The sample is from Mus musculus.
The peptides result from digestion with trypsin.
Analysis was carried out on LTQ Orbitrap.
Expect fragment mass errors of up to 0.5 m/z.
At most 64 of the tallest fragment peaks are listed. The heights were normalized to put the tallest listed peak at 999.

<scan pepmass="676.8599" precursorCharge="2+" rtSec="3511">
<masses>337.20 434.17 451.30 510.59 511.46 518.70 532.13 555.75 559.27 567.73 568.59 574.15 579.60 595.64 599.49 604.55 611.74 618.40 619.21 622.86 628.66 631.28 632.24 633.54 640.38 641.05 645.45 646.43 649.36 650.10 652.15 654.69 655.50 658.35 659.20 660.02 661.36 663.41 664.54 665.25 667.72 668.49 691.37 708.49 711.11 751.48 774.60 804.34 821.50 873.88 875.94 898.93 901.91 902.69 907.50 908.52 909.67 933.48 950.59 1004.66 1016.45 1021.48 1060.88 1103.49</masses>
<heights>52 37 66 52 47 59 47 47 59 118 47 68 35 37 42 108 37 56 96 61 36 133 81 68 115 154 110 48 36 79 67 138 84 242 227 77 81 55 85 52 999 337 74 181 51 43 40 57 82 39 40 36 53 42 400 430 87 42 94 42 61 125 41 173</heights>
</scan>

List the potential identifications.
  AFLAELEQNSPK[+6.0201]	very strong

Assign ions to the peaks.
667.72 parent-H2O++
708.49 y6
1103.49 b10
1021.48 y9
567.73 y10++
645.45 b6
950.59 y8
821.50 y7
691.37 y6-NH3
451.30 y4
1016.45 b9
337.20 y3
646.43 b6 13C
933.48 y8-NH3
774.60 b7

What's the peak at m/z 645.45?
What appears at m/z 645.45 is b6, namely the first 6 residues (AFLAEL), charge 1+.

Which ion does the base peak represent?
m/z 667.72: parent-H2O++, the whole peptide after loss of water.

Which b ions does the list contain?
b6, b7, b9 and b10.

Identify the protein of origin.
Microtubule-actin cross-linking factor 1, isoforms 1/2/3/4 (Macf1, Q9QXZ0), residues 4474 to 4485.